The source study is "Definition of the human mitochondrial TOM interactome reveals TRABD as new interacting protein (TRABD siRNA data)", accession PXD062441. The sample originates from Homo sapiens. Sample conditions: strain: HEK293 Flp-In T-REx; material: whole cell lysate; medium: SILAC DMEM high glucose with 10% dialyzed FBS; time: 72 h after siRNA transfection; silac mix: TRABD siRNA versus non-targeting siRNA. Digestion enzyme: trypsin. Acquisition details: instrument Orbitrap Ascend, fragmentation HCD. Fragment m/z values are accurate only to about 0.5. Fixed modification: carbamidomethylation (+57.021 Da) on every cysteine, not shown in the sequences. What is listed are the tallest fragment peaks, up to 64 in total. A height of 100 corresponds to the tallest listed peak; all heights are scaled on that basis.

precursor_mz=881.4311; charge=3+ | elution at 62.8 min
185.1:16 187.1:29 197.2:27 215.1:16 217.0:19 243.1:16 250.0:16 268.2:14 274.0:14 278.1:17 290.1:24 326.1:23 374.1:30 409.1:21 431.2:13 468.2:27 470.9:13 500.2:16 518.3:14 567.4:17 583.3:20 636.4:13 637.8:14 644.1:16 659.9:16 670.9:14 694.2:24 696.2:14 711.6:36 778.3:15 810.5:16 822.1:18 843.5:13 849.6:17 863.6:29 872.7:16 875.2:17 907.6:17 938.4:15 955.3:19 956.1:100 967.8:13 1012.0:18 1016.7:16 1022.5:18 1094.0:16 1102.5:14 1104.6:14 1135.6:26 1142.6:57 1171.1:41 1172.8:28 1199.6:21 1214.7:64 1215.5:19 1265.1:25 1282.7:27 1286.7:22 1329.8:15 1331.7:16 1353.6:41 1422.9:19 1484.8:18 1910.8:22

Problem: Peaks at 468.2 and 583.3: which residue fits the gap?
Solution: A residue mass of 115.0, that of aspartate (D), matches the observed gap of 115.1.

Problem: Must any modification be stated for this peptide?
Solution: Yes, record a heavy SILAC label on K12 and a heavy SILAC label on K23.

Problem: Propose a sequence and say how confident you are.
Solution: ITSGPFEPDLYK[+8.0142]SEMEVQDAELK[+8.0142] (prob. 99%)

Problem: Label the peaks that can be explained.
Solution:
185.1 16 none
187.1 29 a2
197.2 27 b2-H2O
215.1 16 b2
217.0 19 none
243.1 16 none
250.0 16 none
268.2 14 y2
274.0 14 a3
278.1 17 none
290.1 24 none
326.1 23 none
374.1 30 none
409.1 21 none
431.2 13 none
468.2 27 y4
470.9 13 none
500.2 16 none
518.3 14 none
567.4 17 none
583.3 20 y5
636.4 13 none
637.8 14 y16^3
644.1 16 y11^2
659.9 16 none
670.9 14 none
694.2 24 y6-NH3
696.2 14 none
711.6 36 y6 or y12^2
778.3 15 none
810.5 16 y7
822.1 18 none
843.5 13 b15-H2O^2
849.6 17 none
863.6 29 none
872.7 16 none
875.2 17 none
907.6 17 y15^2
938.4 15 none
955.3 19 none
956.1 100 y16^2
967.8 13 none
1012.0 18 none
1016.7 16 none
1022.5 18 none
1094.0 16 y18^2
1102.5 14 none
1104.6 14 none
1135.6 26 none
1142.6 57 y19^2
1171.1 41 y20^2
1172.8 28 none
1199.6 21 y10
1214.7 64 y21^2
1215.5 19 none
1265.1 25 y22^2
1282.7 27 none
1286.7 22 y11
1329.8 15 none
1331.7 16 none
1353.6 41 none
1422.9 19 y12
1484.8 18 none
1910.8 22 y16

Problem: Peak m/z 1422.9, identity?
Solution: The peak at m/z 1422.9 comes from y12, that is, the last 12 residues (KSEMEVQDAELK), charge 1+.

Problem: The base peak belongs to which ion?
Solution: m/z 956.1 represents y16^2, namely the last 16 residues (PDLYKSEMEVQDAELK), charge 2+.